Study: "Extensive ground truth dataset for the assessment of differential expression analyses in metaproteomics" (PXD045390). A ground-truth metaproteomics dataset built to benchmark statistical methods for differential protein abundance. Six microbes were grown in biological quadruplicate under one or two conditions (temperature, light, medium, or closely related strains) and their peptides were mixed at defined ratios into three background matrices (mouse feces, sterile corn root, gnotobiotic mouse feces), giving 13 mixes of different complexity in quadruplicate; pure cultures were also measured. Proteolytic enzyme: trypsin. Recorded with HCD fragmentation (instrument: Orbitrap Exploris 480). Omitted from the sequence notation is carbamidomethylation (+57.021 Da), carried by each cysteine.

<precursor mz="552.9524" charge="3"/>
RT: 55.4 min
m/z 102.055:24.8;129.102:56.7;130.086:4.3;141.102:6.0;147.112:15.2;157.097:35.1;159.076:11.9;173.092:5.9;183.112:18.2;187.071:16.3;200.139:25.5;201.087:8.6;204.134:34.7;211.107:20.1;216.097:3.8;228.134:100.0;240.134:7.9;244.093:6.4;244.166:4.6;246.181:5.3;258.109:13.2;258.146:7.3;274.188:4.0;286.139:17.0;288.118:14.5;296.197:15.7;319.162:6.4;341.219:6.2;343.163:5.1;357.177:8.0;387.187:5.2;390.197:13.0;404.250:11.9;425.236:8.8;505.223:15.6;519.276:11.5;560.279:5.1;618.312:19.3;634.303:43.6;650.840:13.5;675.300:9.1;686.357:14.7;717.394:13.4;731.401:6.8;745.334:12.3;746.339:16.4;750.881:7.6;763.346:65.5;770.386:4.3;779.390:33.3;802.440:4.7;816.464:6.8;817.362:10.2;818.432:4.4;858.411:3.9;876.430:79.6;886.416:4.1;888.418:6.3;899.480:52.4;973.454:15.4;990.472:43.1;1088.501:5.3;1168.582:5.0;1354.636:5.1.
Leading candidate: VGEAGSEKPALLDADGK, 99%
Formula: C70H117N19O27; Monoisotopic mass: 1655.8366 Da; Intensity explained: 39%; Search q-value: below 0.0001; Residues whose order the peaks leave open: G5-K8
Annotation: 102.06 is imm(E), 129.10 is a2, 130.09 is y1-NH3, 147.11 is y1, 157.10 is b2, 204.13 is y2, 216.10 is AGS internal, 244.09 is ADG internal, 258.11 is GEA internal, 258.15 is a3, 286.14 is b3, 319.16 is y3, 357.18 is b4, 390.20 is y4, 505.22 is y5, 618.31 is y6, 650.84 is y13++, 686.36 is y14++, 731.40 is y7, 750.88 is y15++, 770.39 is y16-H2O++, 779.39 is y16++, 802.44 is y8, 899.48 is y9
Likely co-fragmented peptide: INIEDDGTVK/2 at m/z 552.28, with 228.13 is b2, 246.18 is y2, 341.22 is b3, 404.25 is y4, 519.28 is y5, 634.30 is y6, 763.35 is y7, 876.43 is y8, 990.47 is y9